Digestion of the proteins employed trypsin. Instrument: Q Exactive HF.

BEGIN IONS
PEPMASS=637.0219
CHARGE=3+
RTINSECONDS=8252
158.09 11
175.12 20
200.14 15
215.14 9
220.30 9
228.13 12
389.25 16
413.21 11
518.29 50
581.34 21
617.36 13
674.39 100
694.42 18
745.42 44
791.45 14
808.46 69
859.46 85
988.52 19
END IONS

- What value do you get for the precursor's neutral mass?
  It comes to 1908.044 Da, via (m/z − 1.00728) × 3.

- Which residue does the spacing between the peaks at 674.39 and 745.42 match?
  A gap of 71.03 fits alanine (A), residue mass 71.04.

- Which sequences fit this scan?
  1) KPNLAGLNLENAGVETLR: 0.99

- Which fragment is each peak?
  y6 at 674.39; y8 at 859.46; b8 at 808.46; y4 at 518.29; y7 at 745.42; b6 at 581.34; y1 at 175.12; b7 at 694.42; y3 at 389.25; NL-28 internal at 200.14; b8-17 at 791.45; y5 at 617.36; NL internal at 228.13; y1-17 at 158.09; TL internal at 215.14

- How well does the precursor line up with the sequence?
  Error in ppm: +0.5 (calculated m/z 637.0216).

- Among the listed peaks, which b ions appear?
  b6, b7 and b8.

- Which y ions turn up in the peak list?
  y1, y3, y4, y5, y6, y7 and y8.

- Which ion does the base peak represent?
  The m/z 674.39 peak is y6, meaning the last 6 residues (GVETLR), charge 1+.